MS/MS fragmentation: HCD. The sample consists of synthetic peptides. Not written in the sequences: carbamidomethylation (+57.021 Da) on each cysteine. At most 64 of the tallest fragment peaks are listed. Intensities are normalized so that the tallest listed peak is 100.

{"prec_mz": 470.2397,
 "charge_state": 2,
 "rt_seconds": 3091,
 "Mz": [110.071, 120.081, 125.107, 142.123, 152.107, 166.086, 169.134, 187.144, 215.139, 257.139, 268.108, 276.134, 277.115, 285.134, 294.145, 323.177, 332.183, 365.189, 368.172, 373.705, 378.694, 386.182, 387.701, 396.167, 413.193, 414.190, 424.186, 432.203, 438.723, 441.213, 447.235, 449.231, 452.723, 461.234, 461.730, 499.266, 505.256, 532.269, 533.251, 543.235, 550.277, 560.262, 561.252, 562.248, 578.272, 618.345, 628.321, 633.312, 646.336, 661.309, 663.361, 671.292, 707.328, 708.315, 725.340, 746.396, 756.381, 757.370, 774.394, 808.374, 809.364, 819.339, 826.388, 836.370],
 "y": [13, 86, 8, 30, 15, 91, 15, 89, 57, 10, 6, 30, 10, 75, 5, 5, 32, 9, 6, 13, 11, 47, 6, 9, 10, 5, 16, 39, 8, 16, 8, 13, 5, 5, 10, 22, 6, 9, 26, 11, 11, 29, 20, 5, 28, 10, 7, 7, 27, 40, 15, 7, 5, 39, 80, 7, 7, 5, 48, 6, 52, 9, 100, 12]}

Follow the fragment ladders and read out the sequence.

The precursor appears at m/z 470.2397 with charge 2+; its neutral mass is 938.465 Da.

y series, reading in from the C-terminus, initial value water plus a proton (19.018):
y1 166.086: +147.068 = F
y2 294.145: +128.059 = Q
y3 441.213: +147.068 = F
y4 578.272: +137.059 = H
y5 725.340: +147.068 = F
y6 826.388: +101.048 = T
Beyond the last y ion, up to the whole peptide (MH+): 113.08 = L/I

From a start of one proton (1.007), the b ions read from the N-terminal end:
b2 215.139: +214.132 = a gap that could be L/I + T
b4 499.266: +284.127 = a gap that could be F + H
b5 646.336: +147.070 = F
b6 774.394: +128.058 = Q
From the last b ion to the whole peptide (MH+ - H2O): 147.07 = F

The matched peptide is LTFHFQF, calculated mass 938.465 Da. Telling L from I takes more than these masses.

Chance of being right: 99%
Interpreted peaks:
- immonium H, 110.07
- immonium F, 120.08
- y1, 166.09
- a2, 187.14
- b2, 215.14
- int FH-CO, 257.14
- y2-H2O, 276.13
- y2-NH3, 277.12
- int FH, 285.13
- y2, 294.15
- int TFH-H2O, 368.17
- b6-H2O^2, 378.69
- int TFH, 386.18
- b6^2, 387.70
- int HFQ, 413.19
- y3-NH3, 424.19
- int FHF, 432.20
- y3, 441.21
- precursor-H2O^2, 461.23
- precursor-NH3^2, 461.73
- b4, 499.27
- int TFHF, 533.25
- y4-H2O, 560.26
- y4, 578.27
- b5-H2O, 628.32
- b5, 646.34
- y5-NH3, 708.32
- y5, 725.34
- a6, 746.40
- b6-H2O, 756.38
- b6-NH3, 757.37
- b6, 774.39
- y6-H2O, 808.37
- y6-NH3, 809.36
- y6, 826.39